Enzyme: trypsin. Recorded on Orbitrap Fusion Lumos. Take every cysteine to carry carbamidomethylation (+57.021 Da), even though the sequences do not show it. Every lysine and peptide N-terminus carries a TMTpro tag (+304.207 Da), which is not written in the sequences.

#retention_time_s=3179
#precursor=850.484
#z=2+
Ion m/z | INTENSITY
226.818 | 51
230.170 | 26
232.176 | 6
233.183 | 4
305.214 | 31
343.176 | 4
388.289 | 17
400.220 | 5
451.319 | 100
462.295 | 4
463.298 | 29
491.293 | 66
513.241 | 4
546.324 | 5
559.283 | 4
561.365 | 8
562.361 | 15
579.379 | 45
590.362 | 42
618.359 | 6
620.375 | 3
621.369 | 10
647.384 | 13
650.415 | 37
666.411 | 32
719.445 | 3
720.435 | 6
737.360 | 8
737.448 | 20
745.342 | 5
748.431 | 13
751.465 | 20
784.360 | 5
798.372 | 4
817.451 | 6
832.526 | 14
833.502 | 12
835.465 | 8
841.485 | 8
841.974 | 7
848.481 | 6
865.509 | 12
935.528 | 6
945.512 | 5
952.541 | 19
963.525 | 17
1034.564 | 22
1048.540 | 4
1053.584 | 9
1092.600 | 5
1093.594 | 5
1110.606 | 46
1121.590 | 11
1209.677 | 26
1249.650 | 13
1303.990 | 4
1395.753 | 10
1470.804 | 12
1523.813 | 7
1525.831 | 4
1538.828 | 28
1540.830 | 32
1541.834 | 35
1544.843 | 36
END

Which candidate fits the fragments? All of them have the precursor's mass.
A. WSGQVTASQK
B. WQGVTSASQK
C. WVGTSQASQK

C

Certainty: 99%
Matched peaks:
  305.214 tag ion
  451.319 y1
  463.298 a1
  491.293 b1
  561.365 y2-H2O
  579.379 y2
  590.362 b2
  647.384 b3
  666.411 y3
  720.435 a4
  737.448 y4
  748.431 b4
  817.451 b5-H2O
  835.465 b5
  841.485 parent-H2O^2+
  841.974 parent-NH3^2+
  848.481 y5-NH3
  865.509 y5
  935.528 a6
  945.512 b6-H2O
  952.541 y6
  963.525 b6
  1034.564 b7
  1053.584 y7
  1092.600 y8-H2O
  1093.594 a8
  1110.606 y8
  1121.590 b8
  1209.677 y9
  1249.650 b9